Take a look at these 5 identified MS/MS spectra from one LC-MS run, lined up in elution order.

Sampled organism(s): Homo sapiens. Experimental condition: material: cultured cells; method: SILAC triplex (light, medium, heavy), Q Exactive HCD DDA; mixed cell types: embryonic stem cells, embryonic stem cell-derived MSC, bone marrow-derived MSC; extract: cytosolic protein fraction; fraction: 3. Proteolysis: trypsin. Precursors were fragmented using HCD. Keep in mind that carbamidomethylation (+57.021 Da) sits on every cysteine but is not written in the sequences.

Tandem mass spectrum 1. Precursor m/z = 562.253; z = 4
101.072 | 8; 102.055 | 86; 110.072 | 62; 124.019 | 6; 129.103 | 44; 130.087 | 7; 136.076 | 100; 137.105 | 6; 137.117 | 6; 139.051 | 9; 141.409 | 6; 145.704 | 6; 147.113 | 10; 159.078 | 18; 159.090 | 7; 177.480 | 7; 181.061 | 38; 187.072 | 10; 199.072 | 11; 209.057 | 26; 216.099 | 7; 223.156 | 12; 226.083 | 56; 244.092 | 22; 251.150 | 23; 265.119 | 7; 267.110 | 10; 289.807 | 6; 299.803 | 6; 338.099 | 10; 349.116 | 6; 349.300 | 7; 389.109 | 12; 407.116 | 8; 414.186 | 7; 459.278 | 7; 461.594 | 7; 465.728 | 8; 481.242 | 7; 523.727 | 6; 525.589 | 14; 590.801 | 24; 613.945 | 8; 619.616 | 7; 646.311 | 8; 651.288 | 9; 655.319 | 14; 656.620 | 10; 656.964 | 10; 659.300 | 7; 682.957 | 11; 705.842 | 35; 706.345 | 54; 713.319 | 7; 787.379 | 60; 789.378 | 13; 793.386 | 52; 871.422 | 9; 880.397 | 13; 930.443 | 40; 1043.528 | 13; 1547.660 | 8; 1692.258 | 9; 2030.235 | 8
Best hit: ENENGEYTEHLHSASCQIK (0.85) or other (0.15)
Calculated monoisotopic mass: 2244.9706 Da
Marked peaks: immonium Q at 101.072 | a1 at 102.055 | immonium H at 110.072 | y1-H2O at 129.103 | y1-NH3 at 130.087 | immonium Y at 136.076 | y1 at 147.113 | SA internal at 159.078 | GE internal at 187.072 | a2 at 216.099 | HL-CO internal at 223.156 | b2-H2O at 226.083 | b2 at 244.092 | HL internal at 251.150 | YT internal at 265.119 | EH internal at 267.110 | y8++ at 465.728 | TEHL internal at 481.242 | y10++ at 590.801 | y11-H2O++ at 646.311 | y11++ at 655.319 | y12++ at 705.842 | y6 at 706.345 | y13++ at 787.379 | y7 at 793.386 | y15++ at 880.397 | y8 at 930.443 | y9 at 1043.528

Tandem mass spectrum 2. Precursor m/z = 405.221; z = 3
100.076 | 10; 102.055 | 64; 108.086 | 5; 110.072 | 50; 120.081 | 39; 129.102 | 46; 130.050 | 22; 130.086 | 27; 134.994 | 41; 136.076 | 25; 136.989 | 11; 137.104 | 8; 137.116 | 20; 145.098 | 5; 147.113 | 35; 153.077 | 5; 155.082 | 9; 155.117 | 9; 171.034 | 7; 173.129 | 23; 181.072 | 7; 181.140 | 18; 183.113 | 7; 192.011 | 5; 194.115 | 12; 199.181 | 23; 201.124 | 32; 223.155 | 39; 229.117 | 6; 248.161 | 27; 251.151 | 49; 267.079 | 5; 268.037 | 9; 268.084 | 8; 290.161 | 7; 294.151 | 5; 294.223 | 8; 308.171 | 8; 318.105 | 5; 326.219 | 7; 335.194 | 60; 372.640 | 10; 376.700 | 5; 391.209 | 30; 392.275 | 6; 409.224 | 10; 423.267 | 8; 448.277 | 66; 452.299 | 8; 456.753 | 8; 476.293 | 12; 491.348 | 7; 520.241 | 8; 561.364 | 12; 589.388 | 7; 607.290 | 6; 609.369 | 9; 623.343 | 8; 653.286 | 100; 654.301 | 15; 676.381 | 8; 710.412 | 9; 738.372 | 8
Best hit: HLGTEDIISTK (0.99)
Calculated monoisotopic mass: 1212.6350 Da
Protein match: Sacsin (SACS, Q9NZJ4)
Taxon: Homo sapiens
Marked peaks: immonium E at 102.055 | immonium H at 110.072 | y1-H2O at 129.102 | y1-NH3 at 130.086 | y1 at 147.113 | IS-CO internal at 173.129 | IS-H2O internal at 183.113 | IS internal at 201.124 | a2 at 223.155 | DI internal at 229.117 | y2 at 248.161 | b2 at 251.151 | b3-H2O at 290.161 | b3 at 308.171 | y3 at 335.194 | b4-H2O at 391.209 | b4 at 409.224 | y4 at 448.277 | y5 at 561.364 | b6 at 653.286 | y6 at 676.381

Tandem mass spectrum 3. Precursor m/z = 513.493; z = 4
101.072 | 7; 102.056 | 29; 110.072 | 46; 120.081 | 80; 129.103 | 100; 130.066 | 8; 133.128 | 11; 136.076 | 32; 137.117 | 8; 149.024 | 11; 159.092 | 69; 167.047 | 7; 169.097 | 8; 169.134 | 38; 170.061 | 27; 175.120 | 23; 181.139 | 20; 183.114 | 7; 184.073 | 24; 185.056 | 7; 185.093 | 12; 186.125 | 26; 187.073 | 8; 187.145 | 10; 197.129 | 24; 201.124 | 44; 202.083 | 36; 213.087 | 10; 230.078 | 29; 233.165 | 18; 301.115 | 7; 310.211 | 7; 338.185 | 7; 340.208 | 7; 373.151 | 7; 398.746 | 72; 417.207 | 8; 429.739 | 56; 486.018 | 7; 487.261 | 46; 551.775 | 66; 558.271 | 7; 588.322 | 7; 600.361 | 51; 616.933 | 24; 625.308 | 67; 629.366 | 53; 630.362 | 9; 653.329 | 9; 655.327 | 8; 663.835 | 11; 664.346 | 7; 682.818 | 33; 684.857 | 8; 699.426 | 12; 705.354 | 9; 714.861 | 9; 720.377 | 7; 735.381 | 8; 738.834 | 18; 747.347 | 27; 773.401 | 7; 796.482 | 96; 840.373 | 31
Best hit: GKWGEEDFEDNRHLYR (0.99)
Calculated monoisotopic mass: 2049.9293 Da
Protein match: DEP domain-containing protein 1B (DEPDC1B, Q8WUY9)
Taxon: Homo sapiens
Marked peaks: immonium E at 102.056 | immonium H at 110.072 | immonium F at 120.081 | immonium Y at 136.076 | immonium W at 159.092 | b2-NH3 at 169.097 | y1 at 175.120 | b2 at 186.125 | GE internal at 187.073 | DN-CO internal at 202.083 | DN internal at 230.078 | y2 at 338.185 | WGE internal at 373.151 | y9+++ at 417.207 | y6++ at 429.739 | y7++ at 487.261 | y8++ at 551.775 | b5 at 558.271 | y4 at 588.322 | y9++ at 625.308 | y10++ at 682.818 | y11-NH3++ at 738.834 | y11++ at 747.347 | y13++ at 840.373

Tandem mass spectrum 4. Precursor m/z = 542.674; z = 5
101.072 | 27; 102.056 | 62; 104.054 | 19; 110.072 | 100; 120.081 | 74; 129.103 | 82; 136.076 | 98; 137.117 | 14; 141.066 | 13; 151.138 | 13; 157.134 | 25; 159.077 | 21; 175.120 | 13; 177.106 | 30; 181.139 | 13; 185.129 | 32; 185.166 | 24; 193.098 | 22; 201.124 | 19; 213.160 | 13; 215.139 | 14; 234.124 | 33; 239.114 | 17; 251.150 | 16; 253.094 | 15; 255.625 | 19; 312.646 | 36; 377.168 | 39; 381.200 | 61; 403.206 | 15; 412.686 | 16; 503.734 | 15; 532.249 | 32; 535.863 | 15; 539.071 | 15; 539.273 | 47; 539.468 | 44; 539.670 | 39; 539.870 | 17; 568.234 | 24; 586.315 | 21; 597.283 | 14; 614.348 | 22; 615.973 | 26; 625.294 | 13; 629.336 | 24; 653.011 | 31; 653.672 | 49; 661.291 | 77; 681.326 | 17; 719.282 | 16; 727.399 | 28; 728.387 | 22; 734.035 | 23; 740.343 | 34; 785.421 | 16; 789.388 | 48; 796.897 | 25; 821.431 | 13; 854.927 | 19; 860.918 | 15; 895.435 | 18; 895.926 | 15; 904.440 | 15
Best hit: RSHENEAEALRGEIQSLKEENNR (0.99)
Calculated monoisotopic mass: 2708.3226 Da
Protein match: Unconventional myosin-Va (MYO5A, Q9Y4I1)
Taxon: Homo sapiens
Marked peaks: immonium Q at 101.072 | immonium E at 102.056 | immonium H at 110.072 | AL-CO internal at 157.134 | y1 at 175.120 | AL internal at 185.129 | SL internal at 201.124 | b4++ at 255.625 | b5++ at 312.646 | b6++ at 377.168 | b3 at 381.200 | y3 at 403.206 | b7++ at 412.686 | y4 at 532.249 | parent-H2O^5 at 539.071 | parent-NH3^5 at 539.273 | y15+++ at 586.315 | y16+++ at 629.336 | y17+++ at 653.011 | y5 at 661.291 | y19+++ at 734.035 | b13++ at 740.343 | y6 at 789.388 | b14++ at 796.897 | b15++ at 860.918 | b16-H2O++ at 895.435 | b16-NH3++ at 895.926 | b16++ at 904.440

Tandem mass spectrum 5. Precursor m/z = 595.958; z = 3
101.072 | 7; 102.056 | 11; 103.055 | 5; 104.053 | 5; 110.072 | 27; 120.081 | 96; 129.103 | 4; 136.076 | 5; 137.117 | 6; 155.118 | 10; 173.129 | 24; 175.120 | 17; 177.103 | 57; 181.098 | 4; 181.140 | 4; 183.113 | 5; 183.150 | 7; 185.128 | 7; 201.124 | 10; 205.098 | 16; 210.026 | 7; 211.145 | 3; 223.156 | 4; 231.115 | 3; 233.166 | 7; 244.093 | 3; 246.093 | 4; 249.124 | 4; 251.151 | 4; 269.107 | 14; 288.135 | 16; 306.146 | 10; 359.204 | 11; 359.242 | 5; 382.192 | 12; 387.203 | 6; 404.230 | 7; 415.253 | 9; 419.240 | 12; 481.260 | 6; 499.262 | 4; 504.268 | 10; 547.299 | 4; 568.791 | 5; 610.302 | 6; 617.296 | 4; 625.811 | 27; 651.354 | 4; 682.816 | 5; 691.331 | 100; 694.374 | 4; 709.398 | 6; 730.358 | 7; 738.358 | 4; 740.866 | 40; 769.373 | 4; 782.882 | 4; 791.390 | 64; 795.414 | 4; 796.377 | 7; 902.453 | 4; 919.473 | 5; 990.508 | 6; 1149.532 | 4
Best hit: GFTVMNEAERYEALR (0.99)
Calculated monoisotopic mass: 1784.8516 Da
Protein match: Choline-phosphate cytidylyltransferase B (PCYT1B, Q9Y5K3)
Taxon: Homo sapiens
Marked peaks: immonium E at 102.056 | immonium M at 104.053 | immonium F at 120.081 | immonium Y at 136.076 | TV-CO internal at 173.129 | y1 at 175.120 | a2 at 177.103 | TV-H2O internal at 183.113 | AL internal at 185.128 | TV internal at 201.124 | b2 at 205.098 | VM internal at 231.115 | NE internal at 244.093 | MN internal at 246.093 | FT internal at 249.124 | b3-H2O at 288.135 | b3 at 306.146 | y3 at 359.242 | b4-H2O at 387.203 | y6++ at 404.230 | y8++ at 504.268 | y9++ at 568.791 | y10-NH3++ at 617.296 | y10++ at 625.811 | y5 at 651.354 | y11-NH3++ at 682.816 | y11++ at 691.331 | y12++ at 740.866 | y13-NH3++ at 782.882 | y13++ at 791.390 | y7-NH3 at 919.473 | y8-NH3 at 990.508